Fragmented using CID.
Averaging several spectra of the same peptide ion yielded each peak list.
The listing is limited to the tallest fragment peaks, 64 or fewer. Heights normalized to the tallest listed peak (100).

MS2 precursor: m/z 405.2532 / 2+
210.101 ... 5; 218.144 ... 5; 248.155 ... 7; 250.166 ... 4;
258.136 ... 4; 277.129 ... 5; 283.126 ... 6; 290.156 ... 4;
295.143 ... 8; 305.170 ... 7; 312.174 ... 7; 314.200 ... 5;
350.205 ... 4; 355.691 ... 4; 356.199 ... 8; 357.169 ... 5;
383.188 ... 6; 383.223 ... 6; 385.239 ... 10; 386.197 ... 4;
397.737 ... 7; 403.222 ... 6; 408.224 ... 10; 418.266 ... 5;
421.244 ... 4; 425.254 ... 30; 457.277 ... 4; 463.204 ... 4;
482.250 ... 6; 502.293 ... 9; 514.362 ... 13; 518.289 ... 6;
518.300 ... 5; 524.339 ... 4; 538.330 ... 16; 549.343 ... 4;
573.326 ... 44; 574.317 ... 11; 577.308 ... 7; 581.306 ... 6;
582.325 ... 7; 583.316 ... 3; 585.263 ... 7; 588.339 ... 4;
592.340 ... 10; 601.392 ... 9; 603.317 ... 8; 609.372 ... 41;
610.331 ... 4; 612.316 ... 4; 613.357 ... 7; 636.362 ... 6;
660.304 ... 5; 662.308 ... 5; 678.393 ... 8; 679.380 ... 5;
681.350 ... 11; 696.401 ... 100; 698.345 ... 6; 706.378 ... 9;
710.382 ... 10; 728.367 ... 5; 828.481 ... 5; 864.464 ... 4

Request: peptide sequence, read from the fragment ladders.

The 2+ precursor at m/z 405.2532 corresponds to a neutral mass of 808.492 Da.

y ions in order from the C-terminus, measured from water plus a proton (19.018):
y2 312.174: +293.156 = a mass that would fit H + R
y3 425.254: +113.080 = L/I
y4 538.330: +113.076 = L/I
y5 609.372: +71.042 = A
y6 696.401: +87.029 = S
MH+ exceeds the last y ion by 113.10, corresponding to L/I

Sequence with mass gaps: LSALL<293.156>. I and L are not distinguished.

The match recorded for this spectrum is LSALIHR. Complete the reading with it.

HR weighs 293.160, for the gap of 293.156.
Total: 808.492 Da calculated, 808.492 Da from the precursor.

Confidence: 0.99
Interpreted peaks:
y6 696.401
y5 609.372
y3 425.254
y4 538.330
y5-NH3 592.340
y3-NH3 408.224
b4 385.239
y2-NH3 295.143
y6-H2O 678.393
y2 312.174
y6-NH3 679.380